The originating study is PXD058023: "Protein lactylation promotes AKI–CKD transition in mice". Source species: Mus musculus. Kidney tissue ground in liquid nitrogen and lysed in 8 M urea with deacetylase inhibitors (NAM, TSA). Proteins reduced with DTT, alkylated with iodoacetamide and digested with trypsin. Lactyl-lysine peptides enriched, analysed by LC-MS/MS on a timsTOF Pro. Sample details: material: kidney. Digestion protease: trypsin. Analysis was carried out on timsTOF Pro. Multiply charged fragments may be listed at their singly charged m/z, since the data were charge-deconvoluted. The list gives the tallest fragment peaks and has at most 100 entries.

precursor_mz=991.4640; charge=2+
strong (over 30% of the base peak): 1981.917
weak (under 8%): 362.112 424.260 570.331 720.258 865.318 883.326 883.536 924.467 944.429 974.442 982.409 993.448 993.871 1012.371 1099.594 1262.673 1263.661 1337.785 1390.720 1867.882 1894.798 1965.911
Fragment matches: {"362.112": "b3", "570.331": "y4", "720.258": "b6", "865.318": "b7-H2O", "883.326": "b7", "883.536": "y6", "1012.371": "b8", "1099.594": "y8", "1262.673": "y9", "1390.720": "y10", "1867.882": "y14", "1981.917": "prec"}
Match: NC[Carbamidomethyl]SETQYESK[hydroxyisobutyryl]VFYLK
Certainty: very likely
Calculated monoisotopic mass: 1980.9139 Da
Mass error: -0.2 ppm
Bond coverage: 8 of 14
Measured neutral mass: 1980.913 Da
Order not fixed by the main ion series: C2-S3, E4-T5, K10-V11, F12-K15